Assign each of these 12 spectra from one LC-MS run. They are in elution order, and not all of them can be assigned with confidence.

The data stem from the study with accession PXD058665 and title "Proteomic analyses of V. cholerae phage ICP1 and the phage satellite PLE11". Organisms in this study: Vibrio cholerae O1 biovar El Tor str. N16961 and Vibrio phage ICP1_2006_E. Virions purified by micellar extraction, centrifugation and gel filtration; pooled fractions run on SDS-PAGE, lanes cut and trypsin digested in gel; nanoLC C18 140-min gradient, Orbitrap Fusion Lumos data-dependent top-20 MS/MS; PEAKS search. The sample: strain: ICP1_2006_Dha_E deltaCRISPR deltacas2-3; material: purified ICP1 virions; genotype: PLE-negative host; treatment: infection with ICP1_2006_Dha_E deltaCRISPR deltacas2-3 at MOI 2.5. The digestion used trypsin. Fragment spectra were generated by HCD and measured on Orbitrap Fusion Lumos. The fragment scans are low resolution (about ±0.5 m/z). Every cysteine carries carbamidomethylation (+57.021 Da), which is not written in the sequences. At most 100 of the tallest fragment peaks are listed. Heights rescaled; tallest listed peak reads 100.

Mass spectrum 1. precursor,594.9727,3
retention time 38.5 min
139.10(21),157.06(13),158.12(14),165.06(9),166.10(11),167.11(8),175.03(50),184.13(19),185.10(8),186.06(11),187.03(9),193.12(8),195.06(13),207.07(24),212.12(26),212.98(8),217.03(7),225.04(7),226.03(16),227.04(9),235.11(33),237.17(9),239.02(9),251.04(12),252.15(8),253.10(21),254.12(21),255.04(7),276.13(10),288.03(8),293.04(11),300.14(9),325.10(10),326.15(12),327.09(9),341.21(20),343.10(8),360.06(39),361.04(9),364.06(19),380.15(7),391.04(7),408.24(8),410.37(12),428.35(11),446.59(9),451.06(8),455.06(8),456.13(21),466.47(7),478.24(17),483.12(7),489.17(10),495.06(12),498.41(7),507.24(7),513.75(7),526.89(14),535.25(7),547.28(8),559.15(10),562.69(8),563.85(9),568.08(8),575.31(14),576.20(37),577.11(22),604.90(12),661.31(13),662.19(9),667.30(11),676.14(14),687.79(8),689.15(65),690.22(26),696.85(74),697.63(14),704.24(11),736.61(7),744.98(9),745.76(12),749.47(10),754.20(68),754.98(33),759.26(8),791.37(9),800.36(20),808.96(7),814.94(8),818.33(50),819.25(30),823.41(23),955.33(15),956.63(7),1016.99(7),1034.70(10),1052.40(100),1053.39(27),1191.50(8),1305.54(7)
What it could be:
- M(ox)KDALRPHELSQ(deam)GQR | favoured, 75%
- M(ox)KDALRPHELSQGQ(deam)R | outside chance, 25%
Positional isomers that this scan does not fully resolve.
Source protein: Uncharacterized protein ORF127 (ORF127, F1D1F0)
Neutral mass: 1781.896 Da
Identified fragments for the first candidate: 175.03 is y1; 360.06 is y3; 489.17 is y4; 576.20 is y5; 689.15 is y6; 955.33 is y8; 478.24 is y8^2; 1052.40 is y9; 526.89 is y9^2; 604.90 is y10^2; 661.31 is y11^2; 696.85 is y12^2; 754.20 is y13^2; 276.13 is b2; 391.04 is b3; 575.31 is b5; 288.03 is b5^2; 483.12 is b8^2; 157.06 is y1-H2O; 343.10 is y3-NH3; 559.15 is y5-NH3; 1191.50 is y10-NH3; 687.79 is y12-H2O^2; 547.28 is a5; 818.33 is y7 or y14^2; 361.04 is y3+i; 690.22 is y6+i; 1053.39 is y9+i

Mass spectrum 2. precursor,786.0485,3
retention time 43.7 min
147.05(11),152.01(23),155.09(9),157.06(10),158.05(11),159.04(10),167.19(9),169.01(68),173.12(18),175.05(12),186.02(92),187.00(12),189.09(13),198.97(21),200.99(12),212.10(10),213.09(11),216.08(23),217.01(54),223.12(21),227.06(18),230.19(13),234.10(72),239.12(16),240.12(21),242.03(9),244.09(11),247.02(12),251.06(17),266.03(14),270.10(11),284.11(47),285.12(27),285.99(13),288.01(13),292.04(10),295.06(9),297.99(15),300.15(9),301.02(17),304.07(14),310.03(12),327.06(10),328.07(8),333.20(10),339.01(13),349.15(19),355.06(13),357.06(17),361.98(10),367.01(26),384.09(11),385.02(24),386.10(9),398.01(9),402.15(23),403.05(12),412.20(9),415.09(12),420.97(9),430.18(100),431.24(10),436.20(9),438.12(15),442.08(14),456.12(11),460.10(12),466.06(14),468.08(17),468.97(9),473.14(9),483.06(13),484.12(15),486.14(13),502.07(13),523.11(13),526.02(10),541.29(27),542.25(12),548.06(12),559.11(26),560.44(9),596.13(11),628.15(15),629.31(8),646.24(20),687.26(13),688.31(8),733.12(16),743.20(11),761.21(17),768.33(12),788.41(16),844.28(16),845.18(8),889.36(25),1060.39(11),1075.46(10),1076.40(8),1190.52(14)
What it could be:
- GQDTVGQYSETN(deam)SVTTKEPVSK | probable, 90%
Calculated monoisotopic mass: 2355.1078 Da
Source protein: Uncharacterized protein ORF126 (ORF126, F1D1E9)
Neutral mass: 2355.124 Da
Identified fragments: 147.05 is y1; 234.10 is y2; 333.20 is y3; 430.18 is y4; 687.26 is y6; 788.41 is y7; 889.36 is y8; 1075.46 is y10; 1190.52 is y11; 646.24 is y12^2; 186.02 is b2; 301.02 is b3; 402.15 is b4; 217.01 is y2-NH3; 412.20 is y4-H2O; 169.01 is b2-NH3; 284.11 is b3-NH3; 384.09 is b4-H2O; 385.02 is b4-NH3; 484.12 is b5-NH3; 158.05 is a2; 431.24 is y4+i; 1076.40 is y10+i

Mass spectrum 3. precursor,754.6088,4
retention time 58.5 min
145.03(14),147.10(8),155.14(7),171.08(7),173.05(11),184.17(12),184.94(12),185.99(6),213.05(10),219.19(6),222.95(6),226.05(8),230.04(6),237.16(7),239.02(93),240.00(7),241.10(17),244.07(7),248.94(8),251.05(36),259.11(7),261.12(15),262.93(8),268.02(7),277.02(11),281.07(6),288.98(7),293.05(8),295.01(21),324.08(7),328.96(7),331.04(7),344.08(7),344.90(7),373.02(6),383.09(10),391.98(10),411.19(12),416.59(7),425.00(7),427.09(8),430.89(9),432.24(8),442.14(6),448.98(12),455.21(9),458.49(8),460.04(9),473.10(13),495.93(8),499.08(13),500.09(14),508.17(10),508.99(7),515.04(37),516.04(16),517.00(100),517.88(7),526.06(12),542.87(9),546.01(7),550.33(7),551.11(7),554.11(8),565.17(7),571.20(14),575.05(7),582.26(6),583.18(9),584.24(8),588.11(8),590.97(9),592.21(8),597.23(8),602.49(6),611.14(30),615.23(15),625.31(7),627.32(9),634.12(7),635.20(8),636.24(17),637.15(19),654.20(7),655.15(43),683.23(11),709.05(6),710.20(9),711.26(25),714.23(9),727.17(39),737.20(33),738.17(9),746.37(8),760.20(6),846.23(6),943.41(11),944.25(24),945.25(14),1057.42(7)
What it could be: unassigned
Neutral mass: 3014.406 Da

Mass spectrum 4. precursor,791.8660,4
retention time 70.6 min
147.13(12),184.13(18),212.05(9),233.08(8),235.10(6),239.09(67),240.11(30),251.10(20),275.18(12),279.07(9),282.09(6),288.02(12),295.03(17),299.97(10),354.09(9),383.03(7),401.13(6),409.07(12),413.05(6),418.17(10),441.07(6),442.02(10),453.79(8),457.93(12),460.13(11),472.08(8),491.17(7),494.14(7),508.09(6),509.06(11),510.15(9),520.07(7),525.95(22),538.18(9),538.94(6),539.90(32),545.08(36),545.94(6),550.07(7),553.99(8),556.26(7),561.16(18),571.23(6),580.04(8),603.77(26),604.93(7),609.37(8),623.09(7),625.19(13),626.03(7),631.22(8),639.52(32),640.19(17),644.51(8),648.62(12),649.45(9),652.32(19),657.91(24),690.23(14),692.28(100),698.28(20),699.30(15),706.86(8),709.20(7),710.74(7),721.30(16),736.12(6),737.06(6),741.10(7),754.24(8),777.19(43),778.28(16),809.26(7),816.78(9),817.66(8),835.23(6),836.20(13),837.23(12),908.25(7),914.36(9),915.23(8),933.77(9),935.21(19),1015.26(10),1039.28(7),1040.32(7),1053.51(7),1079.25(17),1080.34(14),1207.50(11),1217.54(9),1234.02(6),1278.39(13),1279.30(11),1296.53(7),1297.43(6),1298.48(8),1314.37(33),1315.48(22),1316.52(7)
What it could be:
- QQMTNLHAGDQAYMFLPSDTHSETGQGAK at M+1 | favoured, 80%
- QQMTN(deam)LHAGDQAYMFLPSDTHSETGQGAK | outside chance, 10%
The extra dalton could be deamidation or an isotope peak.
Source protein: Uncharacterized protein ORF127 (ORF127, F1D1F0)
Neutral mass: 3163.435 Da (M+1 peak)
Identified fragments for the first candidate: 147.13 is y1; 275.18 is y3; 460.13 is y5; 561.16 is y6; 690.23 is y7; 777.19 is y8; 914.36 is y9; 1015.26 is y10; 508.09 is y10^2; 1217.54 is y12; 609.37 is y12^2; 1314.37 is y13; 657.91 is y13^2; 935.21 is y17^2; 816.78 is y23^3; 491.17 is b9^2; 442.02 is y5-H2O; 1296.53 is y13-H2O; 239.09 is b2-H2O; 472.08 is b4-NH3; 698.28 is b6-H2O; 835.23 is b7-H2O; 836.20 is b7-NH3; 1079.25 is b10-NH3; 1278.39 is b12-NH3; 778.28 is y8+i; 1080.34 is b10-NH3+i; 1279.30 is b12-NH3+i; 1315.48 is y13+i

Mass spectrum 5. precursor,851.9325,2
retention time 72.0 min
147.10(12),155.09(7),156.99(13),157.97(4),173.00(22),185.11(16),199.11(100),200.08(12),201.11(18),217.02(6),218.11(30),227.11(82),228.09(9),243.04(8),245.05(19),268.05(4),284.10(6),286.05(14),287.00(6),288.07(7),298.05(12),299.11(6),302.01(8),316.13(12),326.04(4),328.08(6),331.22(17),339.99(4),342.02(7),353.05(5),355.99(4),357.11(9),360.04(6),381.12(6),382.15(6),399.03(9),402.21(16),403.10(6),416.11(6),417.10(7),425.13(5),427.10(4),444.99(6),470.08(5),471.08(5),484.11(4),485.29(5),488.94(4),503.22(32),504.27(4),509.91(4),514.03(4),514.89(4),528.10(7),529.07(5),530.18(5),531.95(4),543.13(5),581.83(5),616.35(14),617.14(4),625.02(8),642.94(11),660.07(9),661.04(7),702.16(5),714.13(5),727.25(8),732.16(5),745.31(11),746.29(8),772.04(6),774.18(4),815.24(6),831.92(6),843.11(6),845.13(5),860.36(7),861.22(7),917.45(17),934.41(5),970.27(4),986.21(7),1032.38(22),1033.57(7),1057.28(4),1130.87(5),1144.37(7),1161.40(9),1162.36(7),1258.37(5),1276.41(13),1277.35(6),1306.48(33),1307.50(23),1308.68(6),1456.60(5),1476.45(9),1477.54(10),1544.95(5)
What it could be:
- ILAEDEDGN(deam)EITALAK | secure, 98%
Calculated monoisotopic mass: 1701.8309 Da
Source protein: Putative major head protein (ORF122, F1D1E5)
Neutral mass: 1701.850 Da
Identified fragments: 147.10 is y1; 218.11 is y2; 331.22 is y3; 402.21 is y4; 503.22 is y5; 616.35 is y6; 745.31 is y7; 860.36 is y8; 917.45 is y9; 1032.38 is y10; 1161.40 is y11; 1276.41 is y12; 227.11 is b2; 298.05 is b3; 427.10 is b4; 201.11 is y2-NH3; 485.29 is y5-H2O; 199.11 is a2; 403.10 is y4+i; 504.27 is y5+i; 1033.57 is y10+i; 1162.36 is y11+i; 1277.35 is y12+i

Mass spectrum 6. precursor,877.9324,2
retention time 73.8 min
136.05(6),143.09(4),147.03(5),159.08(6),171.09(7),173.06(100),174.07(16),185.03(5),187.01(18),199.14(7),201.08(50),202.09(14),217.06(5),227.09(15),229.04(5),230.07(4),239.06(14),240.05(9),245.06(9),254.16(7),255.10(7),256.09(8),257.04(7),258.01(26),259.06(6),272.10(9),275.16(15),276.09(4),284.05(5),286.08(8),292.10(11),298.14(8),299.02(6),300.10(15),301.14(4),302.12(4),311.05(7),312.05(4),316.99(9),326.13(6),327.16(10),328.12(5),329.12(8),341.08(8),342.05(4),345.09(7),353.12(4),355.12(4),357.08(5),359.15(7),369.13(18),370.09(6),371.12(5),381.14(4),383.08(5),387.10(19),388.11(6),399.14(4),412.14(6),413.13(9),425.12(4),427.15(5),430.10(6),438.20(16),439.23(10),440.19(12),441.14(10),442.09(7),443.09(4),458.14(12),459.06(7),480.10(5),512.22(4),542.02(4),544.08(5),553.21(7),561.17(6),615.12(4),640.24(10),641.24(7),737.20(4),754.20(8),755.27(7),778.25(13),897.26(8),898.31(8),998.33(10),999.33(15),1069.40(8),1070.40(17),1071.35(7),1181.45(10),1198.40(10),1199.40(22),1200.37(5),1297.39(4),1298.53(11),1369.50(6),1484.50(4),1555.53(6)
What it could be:
- SLADAVEATE(me)NSDYKK | probable, 90%
Calculated monoisotopic mass: 1753.8370 Da
Source protein: Conserved structural protein (ORF84, F1D1A6)
Neutral mass: 1753.850 Da
Identified fragments: 147.03 is y1; 275.16 is y2; 438.20 is y3; 553.21 is y4; 640.24 is y5; 754.20 is y6; 897.26 is y7; 998.33 is y8; 1069.40 is y9; 1198.40 is y10; 778.25 is y14^2; 201.08 is b2; 272.10 is b3; 387.10 is b4; 458.14 is b5; 258.01 is y2-NH3; 737.20 is y6-NH3; 1181.45 is y10-NH3; 254.16 is b3-H2O; 369.13 is b4-H2O; 440.19 is b5-H2O; 173.06 is a2; 359.15 is a4; 430.10 is a5; 136.05 is immonium Y; 388.11 is b4+i

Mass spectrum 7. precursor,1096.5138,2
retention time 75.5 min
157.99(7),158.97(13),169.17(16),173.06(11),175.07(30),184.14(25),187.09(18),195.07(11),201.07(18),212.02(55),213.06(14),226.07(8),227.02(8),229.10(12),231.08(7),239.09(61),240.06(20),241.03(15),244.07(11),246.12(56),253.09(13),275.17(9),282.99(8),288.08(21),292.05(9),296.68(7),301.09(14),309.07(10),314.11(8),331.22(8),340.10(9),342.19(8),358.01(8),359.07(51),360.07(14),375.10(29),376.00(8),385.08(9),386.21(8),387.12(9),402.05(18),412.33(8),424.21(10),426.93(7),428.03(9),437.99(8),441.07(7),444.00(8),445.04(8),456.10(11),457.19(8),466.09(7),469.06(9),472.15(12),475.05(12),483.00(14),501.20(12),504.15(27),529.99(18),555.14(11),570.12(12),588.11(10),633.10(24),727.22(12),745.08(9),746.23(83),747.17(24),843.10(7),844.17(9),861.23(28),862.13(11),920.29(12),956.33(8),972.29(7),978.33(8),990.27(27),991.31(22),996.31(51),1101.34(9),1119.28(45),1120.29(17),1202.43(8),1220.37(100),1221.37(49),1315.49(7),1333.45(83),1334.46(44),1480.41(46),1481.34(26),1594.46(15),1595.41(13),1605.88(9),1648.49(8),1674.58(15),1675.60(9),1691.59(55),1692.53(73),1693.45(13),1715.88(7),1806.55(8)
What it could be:
- VTGQN(deam)PNFLTEEDIEEEAR | uncertain, 55%
- VTGQ(deam)NPNFLTEEDIEEEAR | outside chance, 30%
- VTGQNPN(deam)FLTEEDIEEEAR | outside chance, 10%
Positional isomers that this scan does not fully resolve.
Source protein: Uncharacterized protein ORF126 (ORF126, F1D1E9)
Neutral mass: 2191.013 Da
Identified fragments for the first candidate: 175.07 is y1; 246.12 is y2; 375.10 is y3; 504.15 is y4; 633.10 is y5; 746.23 is y6; 861.23 is y7; 990.27 is y8; 1119.28 is y9; 1220.37 is y10; 1333.45 is y11; 1480.41 is y12; 1594.46 is y13; 1691.59 is y14; 1806.55 is y15; 996.31 is y17^2; 201.07 is b2; 501.20 is b5; 1202.43 is b11; 157.99 is y1-NH3; 843.10 is y7-H2O; 844.17 is y7-NH3; 1101.34 is y9-H2O; 1315.49 is y11-H2O; 1674.58 is y14-NH3; 483.00 is b5-H2O; 173.06 is a2; 570.12 is a6; 358.01 is a4 or y3-NH3; 376.00 is y3+i; 747.17 is y6+i; 862.13 is y7+i; 1120.29 is y9+i; 1221.37 is y10+i; 1334.46 is y11+i; 1481.34 is y12+i; 1595.41 is y13+i; 1675.60 is y14-NH3+i

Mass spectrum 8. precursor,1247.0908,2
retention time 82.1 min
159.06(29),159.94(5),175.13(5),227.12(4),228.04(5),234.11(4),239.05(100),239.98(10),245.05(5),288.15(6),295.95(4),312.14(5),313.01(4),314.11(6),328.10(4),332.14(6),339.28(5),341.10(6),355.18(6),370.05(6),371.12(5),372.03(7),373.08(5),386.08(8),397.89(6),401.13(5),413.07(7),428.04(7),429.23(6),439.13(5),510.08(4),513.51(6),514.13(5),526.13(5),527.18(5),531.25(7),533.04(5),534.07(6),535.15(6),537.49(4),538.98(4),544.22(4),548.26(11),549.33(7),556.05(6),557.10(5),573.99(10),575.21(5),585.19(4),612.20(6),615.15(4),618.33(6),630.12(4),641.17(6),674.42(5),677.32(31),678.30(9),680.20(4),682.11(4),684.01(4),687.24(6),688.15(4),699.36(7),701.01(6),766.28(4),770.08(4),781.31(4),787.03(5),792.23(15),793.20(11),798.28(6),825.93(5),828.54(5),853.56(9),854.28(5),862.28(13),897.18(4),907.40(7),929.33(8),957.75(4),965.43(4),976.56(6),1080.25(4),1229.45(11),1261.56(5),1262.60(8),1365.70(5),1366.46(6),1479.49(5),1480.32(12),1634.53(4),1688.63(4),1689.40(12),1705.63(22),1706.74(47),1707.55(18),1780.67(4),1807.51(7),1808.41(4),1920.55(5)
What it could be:
- AN(deam)WSNITPENSNEKDDEFIIR | uncertain, 55%
- ANWSN(deam)ITPENSNEKDDEFIIR | uncertain, 40%
Positional isomers that this scan does not fully resolve.
Source protein: Uncharacterized protein ORF70 (ORF70, F1D192)
Neutral mass: 2492.167 Da
Identified fragments for the first candidate: 175.13 is y1; 288.15 is y2; 401.13 is y3; 548.26 is y4; 677.32 is y5; 792.23 is y6; 907.40 is y7; 1365.70 is y11; 1479.49 is y12; 1705.63 is y14; 853.56 is y14^2; 573.99 is b5; 687.24 is b6; 531.25 is y4-NH3; 1261.56 is y10-NH3; 1688.63 is y14-NH3; 556.05 is b5-H2O; 770.08 is b7-H2O; 159.06 is immonium W; 678.30 is y5+i

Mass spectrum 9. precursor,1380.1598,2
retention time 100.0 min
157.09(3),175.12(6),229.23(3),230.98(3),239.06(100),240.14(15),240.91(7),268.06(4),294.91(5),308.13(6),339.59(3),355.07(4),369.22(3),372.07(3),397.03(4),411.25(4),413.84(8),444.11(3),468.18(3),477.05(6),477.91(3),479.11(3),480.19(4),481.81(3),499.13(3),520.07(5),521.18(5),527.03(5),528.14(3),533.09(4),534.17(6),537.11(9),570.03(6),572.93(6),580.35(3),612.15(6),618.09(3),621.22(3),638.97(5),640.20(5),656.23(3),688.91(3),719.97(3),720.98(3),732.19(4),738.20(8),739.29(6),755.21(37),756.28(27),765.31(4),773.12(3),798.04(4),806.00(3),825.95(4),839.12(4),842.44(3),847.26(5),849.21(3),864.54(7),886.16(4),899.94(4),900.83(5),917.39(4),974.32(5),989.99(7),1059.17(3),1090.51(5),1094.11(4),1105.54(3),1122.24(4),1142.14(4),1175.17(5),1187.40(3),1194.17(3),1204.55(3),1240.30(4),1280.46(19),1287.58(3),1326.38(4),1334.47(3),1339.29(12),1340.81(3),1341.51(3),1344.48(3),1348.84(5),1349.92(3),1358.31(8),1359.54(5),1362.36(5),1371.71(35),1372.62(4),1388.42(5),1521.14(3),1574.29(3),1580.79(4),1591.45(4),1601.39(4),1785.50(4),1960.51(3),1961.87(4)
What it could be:
- RQEIIDSMGENN(deam)GFTSMVVLCTTR | uncertain, 60%
Neutral mass: 2758.305 Da
Identified fragments: 175.12 is y1; 537.11 is y4; 527.03 is b4; 755.21 is b6; 842.44 is b7; 1388.42 is b12; 520.07 is y4-NH3; 732.19 is y6-NH3; 268.06 is b2-NH3; 397.03 is b3-NH3; 738.20 is b6-NH3; 499.13 is a4; 612.15 is a5

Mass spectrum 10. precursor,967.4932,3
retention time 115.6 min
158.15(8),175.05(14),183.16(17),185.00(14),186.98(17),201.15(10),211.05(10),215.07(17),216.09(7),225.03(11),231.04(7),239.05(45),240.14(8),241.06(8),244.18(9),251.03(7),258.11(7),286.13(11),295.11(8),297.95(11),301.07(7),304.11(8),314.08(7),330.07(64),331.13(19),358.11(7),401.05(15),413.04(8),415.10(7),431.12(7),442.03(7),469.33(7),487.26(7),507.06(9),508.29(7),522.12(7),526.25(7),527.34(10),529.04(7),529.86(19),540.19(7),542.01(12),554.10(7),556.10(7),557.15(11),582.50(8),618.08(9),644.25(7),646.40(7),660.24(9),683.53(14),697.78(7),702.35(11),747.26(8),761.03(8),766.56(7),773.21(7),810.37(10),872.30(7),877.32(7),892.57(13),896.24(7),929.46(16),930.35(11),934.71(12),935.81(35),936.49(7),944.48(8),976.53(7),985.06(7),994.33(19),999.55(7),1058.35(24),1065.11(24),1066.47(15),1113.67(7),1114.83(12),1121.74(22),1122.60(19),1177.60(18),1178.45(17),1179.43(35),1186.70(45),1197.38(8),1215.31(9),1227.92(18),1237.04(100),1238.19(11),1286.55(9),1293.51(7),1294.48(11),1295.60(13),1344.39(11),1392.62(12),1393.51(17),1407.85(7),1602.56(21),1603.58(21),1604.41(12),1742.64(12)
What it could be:
- VDDVTEIE(me)QVRPLVDEEFINGWQR | uncertain, 55%
- VDDVTE(me)IEQVRPLVDEEFINGWQR | outside chance, 15%
- VDDVTEIEQVR(me)PLVDEEFINGWQR | outside chance, 5%
Positional isomers that this scan does not fully resolve.
Neutral mass: 2899.458 Da
Identified fragments for the first candidate: 175.05 is y1; 660.24 is y5; 773.21 is y6; 1293.51 is y10; 1392.62 is y11; 1602.56 is y13; 929.46 is y15^2; 1065.11 is y17^2; 1121.74 is y18^2; 1237.04 is y20^2; 1286.55 is y21^2; 896.24 is y22^3; 934.71 is y23^3; 215.07 is b2; 330.07 is b3; 286.13 is y2-NH3; 186.98 is a2; 401.05 is a4; 1603.58 is y13+i

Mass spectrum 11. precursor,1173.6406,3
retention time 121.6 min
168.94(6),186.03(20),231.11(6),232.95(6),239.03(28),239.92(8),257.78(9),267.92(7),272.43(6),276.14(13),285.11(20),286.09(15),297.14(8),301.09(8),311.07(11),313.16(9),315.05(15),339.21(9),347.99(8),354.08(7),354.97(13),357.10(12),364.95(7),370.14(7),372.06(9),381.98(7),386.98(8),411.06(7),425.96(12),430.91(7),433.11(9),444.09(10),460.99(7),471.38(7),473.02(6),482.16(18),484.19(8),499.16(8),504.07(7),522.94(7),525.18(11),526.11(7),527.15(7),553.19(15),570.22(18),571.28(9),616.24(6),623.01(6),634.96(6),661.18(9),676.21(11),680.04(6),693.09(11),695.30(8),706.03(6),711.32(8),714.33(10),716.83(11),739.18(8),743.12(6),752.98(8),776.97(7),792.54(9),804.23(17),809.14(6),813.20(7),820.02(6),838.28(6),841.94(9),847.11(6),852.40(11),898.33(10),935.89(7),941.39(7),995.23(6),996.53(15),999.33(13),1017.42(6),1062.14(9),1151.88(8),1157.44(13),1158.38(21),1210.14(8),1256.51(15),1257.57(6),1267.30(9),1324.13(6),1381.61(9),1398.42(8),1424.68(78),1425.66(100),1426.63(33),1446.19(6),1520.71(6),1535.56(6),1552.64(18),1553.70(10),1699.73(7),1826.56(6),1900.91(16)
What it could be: none found
Neutral mass: 3517.900 Da

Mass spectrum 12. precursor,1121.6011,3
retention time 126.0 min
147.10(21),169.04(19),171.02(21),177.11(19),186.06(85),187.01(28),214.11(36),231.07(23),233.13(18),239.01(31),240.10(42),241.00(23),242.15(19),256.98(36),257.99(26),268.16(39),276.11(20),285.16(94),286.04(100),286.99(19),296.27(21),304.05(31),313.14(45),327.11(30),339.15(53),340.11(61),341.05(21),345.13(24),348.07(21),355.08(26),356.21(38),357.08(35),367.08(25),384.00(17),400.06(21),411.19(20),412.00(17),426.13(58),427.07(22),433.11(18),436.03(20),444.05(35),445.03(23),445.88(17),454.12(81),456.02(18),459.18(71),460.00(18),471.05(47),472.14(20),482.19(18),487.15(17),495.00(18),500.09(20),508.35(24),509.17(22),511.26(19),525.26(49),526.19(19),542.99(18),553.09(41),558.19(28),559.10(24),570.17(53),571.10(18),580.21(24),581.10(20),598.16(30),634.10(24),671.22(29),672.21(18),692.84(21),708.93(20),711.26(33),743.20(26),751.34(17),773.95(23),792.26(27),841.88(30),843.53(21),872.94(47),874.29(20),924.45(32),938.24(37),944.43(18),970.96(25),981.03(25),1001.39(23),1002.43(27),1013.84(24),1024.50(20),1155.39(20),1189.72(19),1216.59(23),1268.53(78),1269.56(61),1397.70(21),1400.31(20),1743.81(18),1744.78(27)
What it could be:
- ADVANVVGFIDDQQFGE(me)FKPAVGTTALVNVVK | favoured, 80%
- ADVANVVGFIDDQQFGEFK(me)PAVGTTALVNVVK | outside chance, 5%
Positional isomers that this scan does not fully resolve.
Source protein: Uncharacterized protein ORF123 (ORF123, F1D1E6)
Neutral mass: 3361.781 Da
Identified fragments for the first candidate: 147.10 is y1; 345.13 is y3; 459.18 is y4; 558.19 is y5; 671.22 is y6; 843.53 is y8; 944.43 is y9; 1268.53 is y13; 1743.81 is y17; 872.94 is y17^2; 1397.70 is y26^2; 286.04 is b3; 471.05 is b5; 570.17 is b6; 1216.59 is b12; 327.11 is y3-H2O; 169.04 is b2-H2O; 454.12 is b5-NH3; 460.00 is y4+i; 571.10 is b6+i; 1269.56 is y13+i